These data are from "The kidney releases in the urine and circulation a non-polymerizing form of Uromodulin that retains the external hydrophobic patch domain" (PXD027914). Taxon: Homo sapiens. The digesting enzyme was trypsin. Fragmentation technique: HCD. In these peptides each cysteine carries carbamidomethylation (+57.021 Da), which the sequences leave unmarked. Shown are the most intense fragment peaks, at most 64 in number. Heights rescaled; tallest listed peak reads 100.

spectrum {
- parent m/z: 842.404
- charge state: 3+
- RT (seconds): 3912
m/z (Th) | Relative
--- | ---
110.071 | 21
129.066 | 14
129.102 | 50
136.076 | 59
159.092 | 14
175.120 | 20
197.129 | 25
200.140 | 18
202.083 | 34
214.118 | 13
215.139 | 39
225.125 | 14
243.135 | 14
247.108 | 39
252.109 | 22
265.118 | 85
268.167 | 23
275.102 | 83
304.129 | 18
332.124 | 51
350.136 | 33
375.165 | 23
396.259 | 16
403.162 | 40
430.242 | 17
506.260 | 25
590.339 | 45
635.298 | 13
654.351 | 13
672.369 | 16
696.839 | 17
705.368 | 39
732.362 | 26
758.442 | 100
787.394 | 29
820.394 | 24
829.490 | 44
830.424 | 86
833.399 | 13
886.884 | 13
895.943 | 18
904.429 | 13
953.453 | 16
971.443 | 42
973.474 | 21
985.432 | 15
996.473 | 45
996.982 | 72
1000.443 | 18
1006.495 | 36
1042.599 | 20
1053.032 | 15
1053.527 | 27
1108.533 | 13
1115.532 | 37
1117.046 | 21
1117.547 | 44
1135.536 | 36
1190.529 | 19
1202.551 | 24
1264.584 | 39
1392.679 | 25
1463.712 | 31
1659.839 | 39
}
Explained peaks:
GA internal	129.07
Imm-Y	136.08
Imm-W	159.09
y1+	175.12
PV internal	197.13
AK internal	200.14
SN internal	202.08
a2+	265.12
PVA internal	268.17
b2-H2O+	275.10
b3-H2O+	332.12
b3+	350.14
PVAK internal	396.26
b4-H2O+	403.16
y4+	590.34
PVAKEE internal	654.35
y11++	696.84
y5+	705.37
y12++	732.36
y6+	820.39
y14++	830.42
y15++	895.94
y17++	996.47
y17++ M+1	996.98
y8+	1006.50
y18++	1053.03
y18++ M+1	1053.53
y20-NH3++	1108.53
b11-H2O+	1115.53
y20++	1117.05
y9-H2O+	1117.55
y9+	1135.54
y10+	1264.58
y11+	1392.68
y12+	1463.71
y14+	1659.84
Top candidate: EYGALSNMPVAKEESVDDKWTR, probability 99%
Modified residues: none
Calculated monoisotopic mass: 2524.1904 Da
Bond coverage: 15 of 21
Measured neutral mass: 2524.190 Da
Order not fixed by the main ion series: E1-Y2, S6-N7, P9-V10, S15-V16, K19-T21